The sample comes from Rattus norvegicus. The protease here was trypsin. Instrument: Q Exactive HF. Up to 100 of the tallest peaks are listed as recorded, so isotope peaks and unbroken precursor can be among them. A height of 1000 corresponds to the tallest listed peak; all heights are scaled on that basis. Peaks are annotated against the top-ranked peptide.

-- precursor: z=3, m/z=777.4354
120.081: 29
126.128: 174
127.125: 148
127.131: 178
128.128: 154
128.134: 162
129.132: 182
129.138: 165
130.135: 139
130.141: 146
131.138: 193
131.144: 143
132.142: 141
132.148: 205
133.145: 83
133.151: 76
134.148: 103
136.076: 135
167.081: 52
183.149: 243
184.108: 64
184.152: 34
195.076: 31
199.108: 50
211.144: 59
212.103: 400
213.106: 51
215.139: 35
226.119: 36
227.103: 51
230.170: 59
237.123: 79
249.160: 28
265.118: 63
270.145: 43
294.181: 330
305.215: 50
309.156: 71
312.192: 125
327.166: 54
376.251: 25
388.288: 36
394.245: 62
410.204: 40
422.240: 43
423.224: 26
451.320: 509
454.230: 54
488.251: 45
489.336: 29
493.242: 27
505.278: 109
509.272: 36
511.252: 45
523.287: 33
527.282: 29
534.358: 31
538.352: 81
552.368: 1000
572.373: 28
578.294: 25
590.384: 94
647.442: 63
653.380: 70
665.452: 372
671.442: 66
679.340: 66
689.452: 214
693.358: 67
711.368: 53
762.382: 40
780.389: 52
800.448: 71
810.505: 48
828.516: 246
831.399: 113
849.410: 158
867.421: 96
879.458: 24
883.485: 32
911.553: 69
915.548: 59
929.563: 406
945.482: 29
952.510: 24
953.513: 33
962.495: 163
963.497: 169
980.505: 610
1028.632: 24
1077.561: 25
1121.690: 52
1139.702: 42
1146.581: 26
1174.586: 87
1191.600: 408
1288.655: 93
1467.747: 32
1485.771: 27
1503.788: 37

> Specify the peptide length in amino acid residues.
Peptide length = 19 residues.

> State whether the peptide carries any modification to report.
Yes. To report: a TMTpro tag on K19.

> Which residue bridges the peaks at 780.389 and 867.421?
The distance between the peaks is 87.032, which fits the residue mass of serine (S), 87.032.

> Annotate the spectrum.
451.320 y1 +K(tmtpro), 552.368 y2 +T, 665.452 y3 +L, 828.516 y4 +Y, 929.563 y5 +T, 1139.702 y7 +PI, 199.108 b2 +TP, 270.145 b3 +A, 454.230 b5 +PS, 679.340 b7 +PQ, 780.389 b8 +T, 867.421 b9 +S, 980.505 b10 +I, 1077.561 b11 +P, 1191.600 b12 +N, 1288.655 b13 +P, 534.358 y2-H2O, 647.442 y3-H2O, 810.505 y4-H2O, 911.553 y5-H2O, 1121.690 y7-H2O, 762.382 b8-H2O, 849.410 b9-H2O, 962.495 b10-H2O, 1485.771 b15-NH3, 952.510 a10, 183.149 IP-CO internal, 184.108 PN-CO internal, 211.144 IP internal, 212.103 PN internal, 215.139 IT internal, 226.119 PQ internal, 237.123 TY-CO internal, 265.118 TY internal, 294.181 PIT-H2O internal, 309.156 PNP internal, 312.192 PIT internal, 327.166 PQT internal, 410.204 PSPQ internal, 422.240 IPNP internal, 511.252 PSPQT internal, 523.287 PNPIT internal, 527.282 PQTSI internal, 578.294 PAPSPQ internal, 136.076 imm(Y), 305.215 intact tag, 126.128 reporter ion, 127.125 reporter ion, 127.131 reporter ion, 128.128 reporter ion, 128.134 reporter ion, 129.132 reporter ion, 129.138 reporter ion, 130.135 reporter ion, 130.141 reporter ion, 131.138 reporter ion, 131.144 reporter ion, 132.142 reporter ion, 132.148 reporter ion, 133.145 reporter ion, 133.151 reporter ion, 134.148 reporter ion, 184.152 IP-CO internal 13C, 213.106 PN internal 13C, 963.497 b10-H2O 13C

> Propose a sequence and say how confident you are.
* TPAPSPQTSIPNPITYLTK(tmtpro) (99%)

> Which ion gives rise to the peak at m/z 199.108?
That peak, m/z 199.108, is b2: the first 2 residues (TP), charge 1+.

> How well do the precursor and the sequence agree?
Error -0.4 ppm vs. calculated m/z 777.4357.

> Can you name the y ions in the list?
y1, y2, y3, y4, y5 and y7.

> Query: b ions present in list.
b2, b3, b5, b7, b8, b9, b10, b11, b12 and b13.